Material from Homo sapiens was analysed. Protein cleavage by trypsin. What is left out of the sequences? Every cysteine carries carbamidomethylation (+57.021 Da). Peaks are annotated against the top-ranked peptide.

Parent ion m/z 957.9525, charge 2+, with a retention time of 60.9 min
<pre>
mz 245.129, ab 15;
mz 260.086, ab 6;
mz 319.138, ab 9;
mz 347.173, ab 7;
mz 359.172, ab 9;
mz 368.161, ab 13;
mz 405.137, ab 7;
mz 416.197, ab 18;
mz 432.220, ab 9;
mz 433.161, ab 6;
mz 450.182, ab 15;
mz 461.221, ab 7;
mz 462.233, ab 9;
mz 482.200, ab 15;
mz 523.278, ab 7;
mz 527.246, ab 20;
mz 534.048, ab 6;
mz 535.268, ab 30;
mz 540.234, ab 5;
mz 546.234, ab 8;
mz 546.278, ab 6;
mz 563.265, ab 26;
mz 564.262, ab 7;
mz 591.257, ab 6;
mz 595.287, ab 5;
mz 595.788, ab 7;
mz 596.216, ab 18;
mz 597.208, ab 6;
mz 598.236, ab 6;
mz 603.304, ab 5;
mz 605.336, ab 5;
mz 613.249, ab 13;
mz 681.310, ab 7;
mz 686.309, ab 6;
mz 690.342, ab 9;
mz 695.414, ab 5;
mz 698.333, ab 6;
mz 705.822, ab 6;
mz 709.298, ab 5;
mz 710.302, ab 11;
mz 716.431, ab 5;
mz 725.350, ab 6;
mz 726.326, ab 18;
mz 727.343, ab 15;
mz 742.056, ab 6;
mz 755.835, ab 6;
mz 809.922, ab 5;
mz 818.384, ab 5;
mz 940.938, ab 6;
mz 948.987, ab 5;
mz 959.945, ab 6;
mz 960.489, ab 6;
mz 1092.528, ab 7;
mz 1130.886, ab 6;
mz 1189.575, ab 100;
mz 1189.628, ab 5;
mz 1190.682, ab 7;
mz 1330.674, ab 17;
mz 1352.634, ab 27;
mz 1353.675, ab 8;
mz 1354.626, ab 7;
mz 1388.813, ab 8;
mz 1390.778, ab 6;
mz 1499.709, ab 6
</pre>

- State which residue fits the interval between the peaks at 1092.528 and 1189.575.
  Here the gap is 97.047, a match for proline (P) with its residue mass of 97.053.

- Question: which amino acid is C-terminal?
  K, lysine.

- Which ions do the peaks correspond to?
  * 462.233 = y3 +WEK
* 690.342 = y5 +VE
* 1092.528 = y9
* 1189.575 = y10 +P
* 595.287 = y10++
* 1352.634 = y11 +Y
* 1499.709 = y12 +F
* 245.129 = b2 +MI
* 359.172 = b3 +N
* 416.197 = b4 +G
* 563.265 = b5 +F
* 726.326 = b6 +Y
* 546.234 = b5-NH3
* 709.298 = b6-NH3
* 535.268 = a5
* 698.333 = a6
* 319.138 = int(NGF)
* 368.161 = int(GFY)
* 432.220 = int(INGF)
* 482.200 = int(NGFY)
* 595.788 = y10++ isotope

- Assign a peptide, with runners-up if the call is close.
  MINGFYPSDISVEWEK
Estimated confidence: 99%